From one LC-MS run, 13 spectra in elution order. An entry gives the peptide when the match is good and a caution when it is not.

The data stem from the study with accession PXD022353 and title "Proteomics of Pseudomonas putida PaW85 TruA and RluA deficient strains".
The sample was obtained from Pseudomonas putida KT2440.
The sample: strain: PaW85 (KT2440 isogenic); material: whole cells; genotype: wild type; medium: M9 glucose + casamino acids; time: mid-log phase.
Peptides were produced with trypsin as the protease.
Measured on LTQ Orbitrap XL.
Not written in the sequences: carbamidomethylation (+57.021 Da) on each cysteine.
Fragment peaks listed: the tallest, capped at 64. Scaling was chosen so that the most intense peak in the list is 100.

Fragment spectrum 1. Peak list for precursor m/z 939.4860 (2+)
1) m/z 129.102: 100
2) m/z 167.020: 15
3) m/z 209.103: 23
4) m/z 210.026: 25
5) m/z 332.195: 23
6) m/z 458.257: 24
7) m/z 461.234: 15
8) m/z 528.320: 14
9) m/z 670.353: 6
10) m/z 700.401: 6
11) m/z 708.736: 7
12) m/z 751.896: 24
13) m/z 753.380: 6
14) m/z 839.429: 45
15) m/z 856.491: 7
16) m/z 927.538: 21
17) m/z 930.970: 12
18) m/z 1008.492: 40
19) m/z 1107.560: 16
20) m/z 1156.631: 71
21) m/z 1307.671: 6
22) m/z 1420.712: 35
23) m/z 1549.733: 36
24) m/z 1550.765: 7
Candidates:
* SLKEGQQVTFEAVQ(deam)GQK: probable, 85%
Marked peaks:
- 129.102: y1-18
- 332.195: y3
- 458.257: b4
- 461.234: y4
- 753.380: b7-18
- 839.429: y15^2
- 930.970: p-17^2
- 1008.492: y9
- 1107.560: y10
- 1420.712: y13
- 1549.733: y14

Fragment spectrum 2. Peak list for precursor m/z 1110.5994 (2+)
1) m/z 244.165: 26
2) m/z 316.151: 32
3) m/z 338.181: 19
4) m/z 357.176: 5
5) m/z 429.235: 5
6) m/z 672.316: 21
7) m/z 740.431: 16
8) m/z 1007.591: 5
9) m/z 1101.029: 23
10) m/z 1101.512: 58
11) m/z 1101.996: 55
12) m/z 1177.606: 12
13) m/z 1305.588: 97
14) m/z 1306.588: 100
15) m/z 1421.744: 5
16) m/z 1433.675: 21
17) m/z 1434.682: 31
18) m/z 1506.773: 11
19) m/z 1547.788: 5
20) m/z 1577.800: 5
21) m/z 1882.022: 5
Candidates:
* ISHPSYLNGELPVAPSAIQPK picked at isotope +2: uncertain, 50%
* ISHPSYLN(deam)GELPVAPSAIQPK picked at isotope +1: outside chance, 5%
The extra dalton could be deamidation or an isotope peak.
Marked peaks for the leading candidate:
- 244.165: y2
- 338.181: b3
- 740.431: y7
- 1007.591: y10

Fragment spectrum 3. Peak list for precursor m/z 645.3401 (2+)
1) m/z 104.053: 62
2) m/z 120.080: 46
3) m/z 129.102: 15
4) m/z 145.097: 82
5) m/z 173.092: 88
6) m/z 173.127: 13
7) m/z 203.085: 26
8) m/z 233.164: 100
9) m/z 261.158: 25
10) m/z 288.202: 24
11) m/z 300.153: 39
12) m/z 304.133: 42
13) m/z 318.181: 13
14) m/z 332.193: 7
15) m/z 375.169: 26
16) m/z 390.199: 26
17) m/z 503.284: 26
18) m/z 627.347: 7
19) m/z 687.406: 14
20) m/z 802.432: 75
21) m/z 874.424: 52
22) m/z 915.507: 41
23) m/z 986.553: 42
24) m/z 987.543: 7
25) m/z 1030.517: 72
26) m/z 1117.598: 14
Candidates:
* TAMAIDAIINQ(deam)K: uncertain, 60%
* TAMAIDAIIN(deam)QK: outside chance, 35%
The fragments leave the site open.
Marked peaks for the leading candidate:
- 104.053: immonium M
- 129.102: y1-18
- 145.097: a2
- 173.092: b2
- 203.085: int(AM)
- 300.153: int(AID)
- 304.133: b3
- 375.169: b4
- 390.199: y3
- 503.284: y4
- 687.406: y6
- 802.432: y7
- 915.507: y8
- 986.553: y9
- 1117.598: y10

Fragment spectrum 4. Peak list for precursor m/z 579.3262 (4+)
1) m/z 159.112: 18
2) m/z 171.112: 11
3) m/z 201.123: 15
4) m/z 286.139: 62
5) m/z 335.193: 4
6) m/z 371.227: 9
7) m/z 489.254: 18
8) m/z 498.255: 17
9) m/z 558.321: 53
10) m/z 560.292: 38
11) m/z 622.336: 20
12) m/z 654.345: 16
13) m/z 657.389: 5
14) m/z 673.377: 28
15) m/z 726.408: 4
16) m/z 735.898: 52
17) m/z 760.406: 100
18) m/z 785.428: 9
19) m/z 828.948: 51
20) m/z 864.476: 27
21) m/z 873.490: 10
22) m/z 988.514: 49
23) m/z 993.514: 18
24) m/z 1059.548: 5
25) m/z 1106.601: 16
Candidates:
* AKGTSLVSVAGVHIEPLGVYSTK picked at isotope +1: secure, 99%
Marked peaks:
- 171.112: int(VA)
- 201.123: int(SL)
- 335.193: y3
- 498.255: y4
- 558.321: b6
- 622.336: y11^2
- 654.345: y6
- 657.389: b7
- 726.408: b8-18
- 735.898: y14^2
- 785.428: y15^2
- 828.948: y16^2
- 864.476: y8
- 993.514: y9
- 1106.601: y10

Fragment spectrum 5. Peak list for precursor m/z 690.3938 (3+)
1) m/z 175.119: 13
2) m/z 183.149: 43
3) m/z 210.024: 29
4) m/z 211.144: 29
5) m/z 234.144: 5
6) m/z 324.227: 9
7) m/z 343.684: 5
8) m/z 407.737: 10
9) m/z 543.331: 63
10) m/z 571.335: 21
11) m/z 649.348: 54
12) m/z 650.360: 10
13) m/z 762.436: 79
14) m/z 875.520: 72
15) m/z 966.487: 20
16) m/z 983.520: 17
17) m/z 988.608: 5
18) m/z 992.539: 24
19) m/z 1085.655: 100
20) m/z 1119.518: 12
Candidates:
* QKIGDQLAEPLLINTSLSK picked at isotope +1: probable, 90%
Marked peaks:
- 183.149: int(PL-28)
- 211.144: int(PL)
- 234.144: y2
- 324.227: int(PLL)
- 543.331: y10^2
- 649.348: y6
- 762.436: y7
- 875.520: y8
- 966.487: b9-17
- 983.520: b9
- 988.608: y9
- 1085.655: y10

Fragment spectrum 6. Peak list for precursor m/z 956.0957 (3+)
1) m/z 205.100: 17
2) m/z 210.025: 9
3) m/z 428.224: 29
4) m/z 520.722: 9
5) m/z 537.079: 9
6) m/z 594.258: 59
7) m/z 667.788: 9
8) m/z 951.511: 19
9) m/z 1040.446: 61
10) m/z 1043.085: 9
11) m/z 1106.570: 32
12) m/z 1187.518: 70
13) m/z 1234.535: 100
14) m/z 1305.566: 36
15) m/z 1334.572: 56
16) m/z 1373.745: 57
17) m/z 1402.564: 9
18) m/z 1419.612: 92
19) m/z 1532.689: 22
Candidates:
* TMEPHSASAQFFINASDNDFLN(deam)HSGK: uncertain, 55%
* TMEPHSASAQFFINASDN(deam)DFLNHSGK: outside chance, 30%
The fragments leave the site open.
Marked peaks for the leading candidate:
- 205.100: a2
- 428.224: y4
- 520.722: b10^2
- 594.258: b11^2
- 667.788: b12^2
- 1040.446: b10
- 1187.518: b11
- 1234.535: y11
- 1305.566: y12
- 1334.572: b12
- 1402.564: y13-17
- 1419.612: y13
- 1532.689: y14

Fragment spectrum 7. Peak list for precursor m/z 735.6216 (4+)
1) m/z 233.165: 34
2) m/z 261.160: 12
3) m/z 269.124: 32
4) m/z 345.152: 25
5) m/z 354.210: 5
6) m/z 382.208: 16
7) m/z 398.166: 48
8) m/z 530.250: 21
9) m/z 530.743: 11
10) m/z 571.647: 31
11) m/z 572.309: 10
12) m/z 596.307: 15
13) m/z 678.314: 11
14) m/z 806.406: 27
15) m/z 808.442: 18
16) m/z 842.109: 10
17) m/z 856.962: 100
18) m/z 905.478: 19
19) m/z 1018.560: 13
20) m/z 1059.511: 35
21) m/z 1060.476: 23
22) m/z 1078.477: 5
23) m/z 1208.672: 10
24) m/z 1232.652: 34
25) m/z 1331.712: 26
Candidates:
* QASEPGHISTSMPGNIVDVLVKEGDMVK picked at isotope +1: favoured, 70%
* QATDPGHVSTTMPGNIVDVLVKEGDMVK picked at isotope +1: outside chance, 15%
More than one sequence is compatible with the scan.
Marked peaks for the leading candidate:
- 269.124: b3-18
- 345.152: b7-18^2
- 382.208: int(PGNI)
- 398.166: b4-18
- 571.647: y16^3
- 596.307: int(PGNIVD)
- 678.314: y6
- 806.406: y7
- 808.442: y15^2
- 856.962: y16^2
- 905.478: y8
- 1018.560: y9
- 1078.477: b11-17
- 1232.652: y11
- 1331.712: y12

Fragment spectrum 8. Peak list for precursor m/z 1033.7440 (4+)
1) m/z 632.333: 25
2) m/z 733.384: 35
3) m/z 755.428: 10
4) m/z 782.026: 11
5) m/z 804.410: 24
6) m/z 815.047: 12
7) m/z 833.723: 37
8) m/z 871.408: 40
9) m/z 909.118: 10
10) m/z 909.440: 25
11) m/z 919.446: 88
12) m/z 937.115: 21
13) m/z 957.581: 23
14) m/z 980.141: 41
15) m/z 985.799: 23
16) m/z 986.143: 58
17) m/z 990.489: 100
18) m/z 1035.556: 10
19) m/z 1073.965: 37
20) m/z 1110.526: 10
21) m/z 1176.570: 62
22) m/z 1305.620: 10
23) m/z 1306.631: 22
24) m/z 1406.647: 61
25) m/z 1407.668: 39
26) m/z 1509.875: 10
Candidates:
* NVMGWKDANSTEFDRNSGHPVVGLITEWADATGAVETR picked at isotope +1: probable, 85%
Marked peaks:
- 632.333: y6
- 733.384: y7
- 804.410: y8
- 833.723: b23^3
- 871.408: b24^3
- 909.118: b25^3
- 919.446: y9
- 985.799: b27^3
- 990.489: y10
- 1073.965: b19^2
- 1176.570: y11
- 1305.620: y12
- 1306.631: b24^2
- 1406.647: y13

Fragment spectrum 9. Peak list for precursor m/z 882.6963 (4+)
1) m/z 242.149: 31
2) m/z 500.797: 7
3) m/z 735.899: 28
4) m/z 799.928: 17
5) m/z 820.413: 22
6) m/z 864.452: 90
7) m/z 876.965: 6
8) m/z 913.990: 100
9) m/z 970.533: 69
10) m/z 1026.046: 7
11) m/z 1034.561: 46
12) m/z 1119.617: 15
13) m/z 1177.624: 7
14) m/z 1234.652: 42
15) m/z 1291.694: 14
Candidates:
* LQQADSDWIDDGLQLVEQGQLGDGLKEELRR picked at isotope +3: probable, 85%
Marked peaks:
- 242.149: b2
- 500.797: y8^2
- 735.899: y13^2
- 799.928: y14^2
- 864.452: y15^2
- 913.990: y16^2
- 970.533: y17^2
- 1026.046: y18-17^2
- 1034.561: y18^2
- 1119.617: y20^2
- 1234.652: y22^2

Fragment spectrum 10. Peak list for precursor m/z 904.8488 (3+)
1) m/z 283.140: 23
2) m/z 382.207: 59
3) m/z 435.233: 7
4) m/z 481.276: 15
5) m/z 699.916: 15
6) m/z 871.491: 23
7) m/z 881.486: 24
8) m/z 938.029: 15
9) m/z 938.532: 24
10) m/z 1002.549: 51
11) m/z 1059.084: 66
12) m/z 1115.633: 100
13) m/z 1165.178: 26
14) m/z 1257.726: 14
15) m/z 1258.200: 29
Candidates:
* VPNAVLLEIFTDSGVGTLITNRKPR picked at isotope +2: probable, 90%
Marked peaks:
- 283.140: int(PNA)
- 382.207: b4
- 481.276: b5
- 699.916: y13^2
- 881.486: y16^2
- 938.029: y17^2
- 938.532: y17^2 isotope
- 1002.549: y18^2
- 1059.084: y19^2
- 1115.633: y20^2
- 1165.178: y21^2
- 1257.726: y23^2

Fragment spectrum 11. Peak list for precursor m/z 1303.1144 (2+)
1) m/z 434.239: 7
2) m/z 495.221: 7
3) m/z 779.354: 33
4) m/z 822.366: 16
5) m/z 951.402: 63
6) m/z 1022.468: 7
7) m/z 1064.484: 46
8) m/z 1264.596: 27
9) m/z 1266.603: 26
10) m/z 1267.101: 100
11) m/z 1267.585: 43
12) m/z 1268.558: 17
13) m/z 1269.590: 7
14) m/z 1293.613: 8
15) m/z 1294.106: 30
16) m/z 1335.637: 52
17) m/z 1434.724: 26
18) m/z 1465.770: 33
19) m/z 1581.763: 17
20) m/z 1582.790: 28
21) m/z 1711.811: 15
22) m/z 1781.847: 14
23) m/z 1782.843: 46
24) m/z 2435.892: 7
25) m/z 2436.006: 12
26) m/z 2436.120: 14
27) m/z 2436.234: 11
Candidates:
* APPANDQQAEFVASILGDTEDTWK picked at isotope +2: uncertain, 40%
* APPANDEQAEFVASILGDTEDTWK picked at isotope +1: outside chance, 20%
* APPAN(deam)DQQAEFVASILGDTEDTWK picked at isotope +1: outside chance, 20%
Marked peaks for the leading candidate:
- 434.239: y3
- 495.221: int(PPAND)
- 779.354: y6
- 822.366: b8
- 951.402: y8
- 1022.468: b10
- 1064.484: y9
- 1264.596: y11
- 1266.603: y23^2
- 1267.101: y23^2 isotope
- 1293.613: p-17^2
- 1294.106: p-17^2 isotope
- 1335.637: y12
- 1434.724: y13
- 1581.763: y14
- 1781.847: y16
- 1782.843: y16 isotope

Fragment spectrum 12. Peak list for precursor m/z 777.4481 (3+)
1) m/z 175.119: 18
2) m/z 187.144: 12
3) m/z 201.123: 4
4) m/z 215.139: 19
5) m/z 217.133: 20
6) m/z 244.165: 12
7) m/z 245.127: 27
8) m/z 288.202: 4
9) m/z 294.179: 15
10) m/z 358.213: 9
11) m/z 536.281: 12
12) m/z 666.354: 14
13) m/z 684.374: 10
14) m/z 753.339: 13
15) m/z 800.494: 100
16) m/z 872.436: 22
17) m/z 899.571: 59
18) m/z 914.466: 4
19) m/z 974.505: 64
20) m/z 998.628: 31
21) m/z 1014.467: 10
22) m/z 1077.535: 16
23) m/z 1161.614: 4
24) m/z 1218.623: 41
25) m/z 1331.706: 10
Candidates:
* NLRLNFSEPFIVVGQTLLIR picked at isotope +1: probable, 90%
Marked peaks:
- 175.119: y1
- 187.144: int(TL-28)
- 215.139: int(TL)
- 217.133: int(PF-28)
- 245.127: int(PF)
- 288.202: y2
- 358.213: int(PFI)
- 536.281: b9^2
- 666.354: b11^2
- 800.494: y7
- 899.571: y8
- 974.505: b8
- 998.628: y9
- 1218.623: b10
- 1331.706: b11

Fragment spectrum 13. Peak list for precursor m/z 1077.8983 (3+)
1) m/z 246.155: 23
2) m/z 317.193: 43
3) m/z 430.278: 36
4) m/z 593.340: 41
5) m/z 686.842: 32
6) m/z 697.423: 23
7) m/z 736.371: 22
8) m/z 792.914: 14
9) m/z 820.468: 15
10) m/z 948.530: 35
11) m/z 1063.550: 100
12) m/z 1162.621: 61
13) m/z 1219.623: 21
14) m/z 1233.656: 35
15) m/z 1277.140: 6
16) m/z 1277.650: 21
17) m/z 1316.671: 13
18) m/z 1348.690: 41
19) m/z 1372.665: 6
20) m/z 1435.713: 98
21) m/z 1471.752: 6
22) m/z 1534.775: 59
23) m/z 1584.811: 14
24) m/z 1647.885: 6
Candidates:
* DLLNKLN(deam)GMGLSDVLIVSDAVDQNLYLAAR: probable, 85%
Marked peaks:
- 246.155: y2
- 317.193: y3
- 430.278: y4
- 593.340: y5
- 686.842: b13^2
- 697.423: b6
- 736.371: b14^2
- 792.914: b15^2
- 820.468: y7
- 948.530: y8
- 1063.550: y9
- 1162.621: y10
- 1233.656: y11
- 1348.690: y12
- 1372.665: b13
- 1435.713: y13
- 1471.752: b14
- 1534.775: y14
- 1584.811: b15
- 1647.885: y15